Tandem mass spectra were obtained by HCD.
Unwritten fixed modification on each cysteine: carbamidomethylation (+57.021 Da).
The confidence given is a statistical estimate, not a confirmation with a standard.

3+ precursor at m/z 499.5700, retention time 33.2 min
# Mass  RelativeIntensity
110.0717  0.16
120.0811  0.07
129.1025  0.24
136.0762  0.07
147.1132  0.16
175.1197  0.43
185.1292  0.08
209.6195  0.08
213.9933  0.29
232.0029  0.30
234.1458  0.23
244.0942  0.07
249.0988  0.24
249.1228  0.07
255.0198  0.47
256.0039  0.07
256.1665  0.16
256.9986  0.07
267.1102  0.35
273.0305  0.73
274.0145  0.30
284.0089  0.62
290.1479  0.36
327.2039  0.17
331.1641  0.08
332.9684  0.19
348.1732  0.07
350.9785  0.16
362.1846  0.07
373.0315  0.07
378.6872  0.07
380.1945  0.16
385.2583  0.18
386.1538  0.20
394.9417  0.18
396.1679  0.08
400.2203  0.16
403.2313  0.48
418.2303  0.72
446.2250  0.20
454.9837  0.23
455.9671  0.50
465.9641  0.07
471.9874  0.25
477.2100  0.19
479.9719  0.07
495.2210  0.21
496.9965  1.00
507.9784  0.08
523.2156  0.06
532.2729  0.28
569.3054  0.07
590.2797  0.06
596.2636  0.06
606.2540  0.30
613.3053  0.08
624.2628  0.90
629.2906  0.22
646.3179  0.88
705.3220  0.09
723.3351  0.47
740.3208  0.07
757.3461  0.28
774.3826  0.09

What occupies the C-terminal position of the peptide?
The residue is arginine (R).

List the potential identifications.
1. EHIDEVQNEIDR: confident, 99%

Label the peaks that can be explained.
110.0717	Imm-H
175.1197	y1
244.0942	internal NE
249.0988	b2-H2O
267.1102	b2
290.1479	y2
362.1846	b3-H2O
378.6872	y6-H2O++
380.1945	b3
403.2313	y3
477.2100	b4-H2O
495.2210	b4
532.2729	y4
606.2540	b5-H2O
624.2628	b5
629.2906	y5-NH3
646.3179	y5
705.3220	b6-H2O
723.3351	b6
757.3461	y6-NH3
774.3826	y6

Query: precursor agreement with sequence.
The error is -1.4 ppm relative to the theoretical m/z of 499.5707.

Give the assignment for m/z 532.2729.
Ion y4 is the peak at m/z 532.2729: the last 4 residues (EIDR), charge 1+.

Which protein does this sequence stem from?
Protein SET (SET, Q01105), residues 46 to 57; it is shared, with other genes numbering 1.